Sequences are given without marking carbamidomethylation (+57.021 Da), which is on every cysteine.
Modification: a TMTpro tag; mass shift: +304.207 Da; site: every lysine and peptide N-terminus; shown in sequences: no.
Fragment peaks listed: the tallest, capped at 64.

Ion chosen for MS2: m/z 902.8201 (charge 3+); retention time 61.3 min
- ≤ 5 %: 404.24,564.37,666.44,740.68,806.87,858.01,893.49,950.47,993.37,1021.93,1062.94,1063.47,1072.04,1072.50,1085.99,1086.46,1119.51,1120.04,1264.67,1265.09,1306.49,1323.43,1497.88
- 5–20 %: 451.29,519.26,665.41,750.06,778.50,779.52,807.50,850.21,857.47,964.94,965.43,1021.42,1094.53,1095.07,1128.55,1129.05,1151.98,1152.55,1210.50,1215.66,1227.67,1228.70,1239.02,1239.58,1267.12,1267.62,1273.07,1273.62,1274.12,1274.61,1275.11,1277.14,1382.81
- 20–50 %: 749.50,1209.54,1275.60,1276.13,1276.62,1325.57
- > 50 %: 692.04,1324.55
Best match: VDCQGETDDGKDITIK
ID confidence: high
Formula: C96[13C]21H195N23[15N]6O40S; Error: +0.8 ppm; Matched intensity: 56%; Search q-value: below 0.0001; Organism: Streptomyces formicae
Annotation: 404.24 -> b1, 451.29 -> y1, 519.26 -> b2, 564.37 -> y2, 665.41 -> y3, 666.44 -> y3 M+1, 692.04 -> y7++, 749.50 -> y8++, 778.50 -> y4, 779.52 -> y4 M+1, 806.87 -> y9++, 857.47 -> y10++, 893.49 -> y5, 950.47 -> y12++, 964.94 -> b12++, 993.37 -> b6, 1021.42 -> b13++, 1062.94 -> b14-H2O++, 1072.04 -> b14++, 1095.07 -> y14++, 1119.51 -> b15-H2O++, 1128.55 -> b15++, 1151.98 -> y15++, 1209.54 -> b8, 1210.50 -> b8 M+1, 1306.49 -> b9-H2O, 1324.55 -> b9, 1325.57 -> b9 M+1, 1382.81 -> y7, 1497.88 -> y8

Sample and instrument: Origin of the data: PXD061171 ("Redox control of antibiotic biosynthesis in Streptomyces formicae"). The sample was prepared from Streptomyces formicae. Sample details: material: whole-cell biomass; medium: SFM agar; time: 5 days growth. The peptides result from digestion with trypsin. Peptides were fragmented with CID and the spectra were recorded on Orbitrap Eclipse. Low-resolution MS/MS; allow 0.5 m/z on fragment masses.